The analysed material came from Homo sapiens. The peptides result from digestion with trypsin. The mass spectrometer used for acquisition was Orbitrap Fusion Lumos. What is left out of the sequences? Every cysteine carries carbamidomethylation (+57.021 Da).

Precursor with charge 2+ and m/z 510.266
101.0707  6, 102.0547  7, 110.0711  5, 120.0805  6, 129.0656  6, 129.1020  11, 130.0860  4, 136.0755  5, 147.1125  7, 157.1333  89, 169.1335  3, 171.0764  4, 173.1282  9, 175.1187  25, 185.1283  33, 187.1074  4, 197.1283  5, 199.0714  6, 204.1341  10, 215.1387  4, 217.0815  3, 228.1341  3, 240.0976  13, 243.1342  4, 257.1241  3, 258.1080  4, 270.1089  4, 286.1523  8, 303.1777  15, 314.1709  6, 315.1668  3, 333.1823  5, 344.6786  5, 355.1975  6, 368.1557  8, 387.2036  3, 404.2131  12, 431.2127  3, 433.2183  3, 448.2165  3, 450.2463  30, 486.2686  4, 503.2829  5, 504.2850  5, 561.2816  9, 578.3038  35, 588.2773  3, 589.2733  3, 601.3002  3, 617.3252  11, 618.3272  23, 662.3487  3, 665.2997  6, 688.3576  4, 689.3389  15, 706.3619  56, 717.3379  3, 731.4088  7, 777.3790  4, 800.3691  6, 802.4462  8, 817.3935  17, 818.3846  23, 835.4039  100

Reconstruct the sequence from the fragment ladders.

The precursor, m/z 510.266 with charge state 2+, has neutral mass 1018.517 Da.

With water plus a proton (19.018) as the starting point, the y ladder from the C-terminus reads:
y1 175.1187: +156.1009 = R
y2 303.1777: +128.0590 = Q
y3 450.2463: +147.0686 = F
y4 578.3038: +128.0575 = Q
y5 706.3619: +128.0581 = Q
y6 835.4039: +129.0420 = E
The last y ion falls 184.12 short of MH+, which corresponds to perhaps A + L/I (order unknown)

b ladder (N-terminus first), start = proton (1.007):
b2 185.1283: +184.1210 = perhaps A + L/I (order unknown)
b3 314.1709: +129.0426 = E

Result: (184.1210 Da)EQQFQR, incomplete where a mass is shown.

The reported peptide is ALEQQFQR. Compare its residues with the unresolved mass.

- AL: calculated 184.121, observed 184.1210
The whole peptide comes to 1018.520 Da, against 1018.517 measured.

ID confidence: 99%
Assigned peaks:
ion	m/z
y6	835.4039
a2	157.1333
y5	706.3619
y4	578.3038
b2	185.1283
y3	450.2463
y1	175.1187
y6-NH3	818.3846
y6-H2O	817.3935
y2	303.1777
y5-NH3	689.3389
int EQ-H2O	240.0976
y4-NH3	561.2816
y2-NH3	286.1523
immonium E	102.0547
immonium F	120.0805
b3	314.1709
immonium Q	101.0707
int LE	243.1342
int LE-CO	215.1387
int EQ	258.1080
int QQ	257.1241
y3-NH3	433.2183